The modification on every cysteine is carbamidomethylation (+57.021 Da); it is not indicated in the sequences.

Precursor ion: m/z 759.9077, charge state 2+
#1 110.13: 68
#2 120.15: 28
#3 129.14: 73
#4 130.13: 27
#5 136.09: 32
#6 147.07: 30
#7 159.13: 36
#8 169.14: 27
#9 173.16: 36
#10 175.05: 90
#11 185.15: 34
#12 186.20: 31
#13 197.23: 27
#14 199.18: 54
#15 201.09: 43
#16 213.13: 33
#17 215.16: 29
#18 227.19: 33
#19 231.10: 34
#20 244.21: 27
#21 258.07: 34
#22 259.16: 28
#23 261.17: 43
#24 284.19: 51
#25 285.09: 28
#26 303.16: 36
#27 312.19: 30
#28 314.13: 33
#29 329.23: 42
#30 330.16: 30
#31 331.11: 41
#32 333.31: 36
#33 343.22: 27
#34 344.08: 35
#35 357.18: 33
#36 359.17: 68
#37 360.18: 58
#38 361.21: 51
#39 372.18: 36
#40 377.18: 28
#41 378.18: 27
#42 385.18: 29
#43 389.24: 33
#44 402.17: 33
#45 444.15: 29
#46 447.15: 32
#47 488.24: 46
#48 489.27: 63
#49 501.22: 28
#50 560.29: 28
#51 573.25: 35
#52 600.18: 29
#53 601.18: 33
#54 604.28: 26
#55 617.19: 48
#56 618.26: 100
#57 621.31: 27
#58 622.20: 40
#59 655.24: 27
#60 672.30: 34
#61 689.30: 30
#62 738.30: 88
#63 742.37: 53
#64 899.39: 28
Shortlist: {"TARDEVILPYWR": 0.99}
Modifications: none
Formula: C70H107N19O19
Theoretical neutral mass: 1517.7991 Da
Matched intensity: 21%
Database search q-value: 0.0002
Assigned peaks: 136.09 is immonium Y; 159.13 is immonium W; 173.16 is b_2; 175.05 is y_1; 312.19 is b_3-NH3; 329.23 is b_3; 343.22 is y_2-H2O; 361.21 is y_2; 444.15 is b_4; 573.25 is b_5; 604.28 is y_4-NH3; 621.31 is y_4; 655.24 is b_6-NH3; 672.30 is b_6

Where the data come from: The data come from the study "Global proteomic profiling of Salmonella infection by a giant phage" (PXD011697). The specimen is from Salmonella phage SPN3US. Protease used: trypsin. The data come from Orbitrap Fusion Lumos. Fragment tolerance: 0.5 m/z.